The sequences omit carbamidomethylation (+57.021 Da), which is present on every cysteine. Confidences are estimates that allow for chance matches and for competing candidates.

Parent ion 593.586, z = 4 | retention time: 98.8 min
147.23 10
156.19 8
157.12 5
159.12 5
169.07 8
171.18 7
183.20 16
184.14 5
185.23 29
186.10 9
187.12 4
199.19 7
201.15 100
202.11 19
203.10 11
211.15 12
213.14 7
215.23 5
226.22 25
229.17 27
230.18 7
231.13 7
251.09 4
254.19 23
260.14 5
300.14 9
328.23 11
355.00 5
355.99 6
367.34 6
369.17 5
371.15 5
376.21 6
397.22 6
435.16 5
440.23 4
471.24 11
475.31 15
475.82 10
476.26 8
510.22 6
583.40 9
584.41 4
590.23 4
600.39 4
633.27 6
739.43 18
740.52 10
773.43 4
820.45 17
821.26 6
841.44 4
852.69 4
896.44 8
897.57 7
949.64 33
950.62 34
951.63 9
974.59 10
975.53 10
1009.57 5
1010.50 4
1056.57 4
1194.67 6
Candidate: DIANPSADKNIIGIPLTQLHLK - 99%
Calculated monoisotopic mass: 2370.3271 Da
Protein match: LOV domain-containing protein (AB1Y20_009768, A0AB34K2J2)
Location: 765-786
Precursor neutral mass: 2370.315 Da
Annotated peaks:
  147.23 y1+
  199.19 y3++
  201.15 a2+
  211.15 b2-H2O+
  229.17 b2+
  260.14 y2+
  300.14 b3+
  475.31 y8++
  739.43 y6+
  740.52 y6+ M+1
  949.64 y8+
  1009.57 b10-NH3+
  1056.57 b20++

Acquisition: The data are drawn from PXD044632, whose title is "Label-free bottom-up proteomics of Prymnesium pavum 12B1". Material from Prymnesium parvum was analysed. Experimental condition: strain: 12B1; material: lyophilized cell pellet; extract: tryptic peptides (urea/SDS lysate). Proteins were cut into peptides with trypsin. Fragmentation was carried out by HCD, with Orbitrap Fusion as the instrument. Expect fragment mass errors of up to 0.5 m/z.